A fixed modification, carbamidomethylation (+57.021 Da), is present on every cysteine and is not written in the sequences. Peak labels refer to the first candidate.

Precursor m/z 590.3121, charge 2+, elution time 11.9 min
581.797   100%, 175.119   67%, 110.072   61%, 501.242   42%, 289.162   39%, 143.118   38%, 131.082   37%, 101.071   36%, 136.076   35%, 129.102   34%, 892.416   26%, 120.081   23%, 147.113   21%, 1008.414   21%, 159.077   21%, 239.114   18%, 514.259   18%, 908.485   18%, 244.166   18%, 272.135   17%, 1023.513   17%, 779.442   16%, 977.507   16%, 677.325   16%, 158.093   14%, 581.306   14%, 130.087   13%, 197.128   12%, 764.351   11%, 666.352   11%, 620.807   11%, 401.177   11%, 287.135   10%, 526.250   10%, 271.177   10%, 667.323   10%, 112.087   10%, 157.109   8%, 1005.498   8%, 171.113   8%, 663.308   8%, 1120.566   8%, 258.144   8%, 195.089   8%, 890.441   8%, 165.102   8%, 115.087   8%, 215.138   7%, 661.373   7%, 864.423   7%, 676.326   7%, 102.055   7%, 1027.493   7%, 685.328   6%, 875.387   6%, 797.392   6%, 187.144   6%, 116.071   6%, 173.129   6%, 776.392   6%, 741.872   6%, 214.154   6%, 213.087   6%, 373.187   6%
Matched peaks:
175.119	y1
666.352	y5
779.442	y6
908.485	y7
1023.513	y8
272.135	b2
401.177	b3
514.259	b4
677.325	b5
764.351	b6
892.416	b7
1005.498	b8
157.109	y1-H2O
158.093	y1-NH3
271.177	y2-NH3
875.387	b7-NH3
373.187	a3
864.423	a7
977.507	a8
581.306	prec-H2O^2+
581.797	prec-NH3^2+
101.071	imm. Q
102.055	imm. E
112.087	imm. R-NH3
136.076	imm. Y
Top candidate: RDELYSQIR
Match confidence: high, 99%
PTMs: none | Formula: C50H82N16O17 | Calculated monoisotopic mass: 1178.6044 Da | Mass error: +4.5 ppm | Matched intensity: 46% | Bonds covered: 8 of 8 | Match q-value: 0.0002 | Order not fixed by the main ion series: none

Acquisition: The sample was sourced from Saccharomyces cerevisiae. Experimental condition: material: affinity-purified protein complexes from cell lysate; medium: YPD rich medium; time: grown to OD600 1.0; extract: anti-FLAG or IgG bead affinity purification, on-bead trypsin digest. Enzyme: trypsin. The mass spectrometer used was Q Exactive HF, with HCD as the fragmentation method.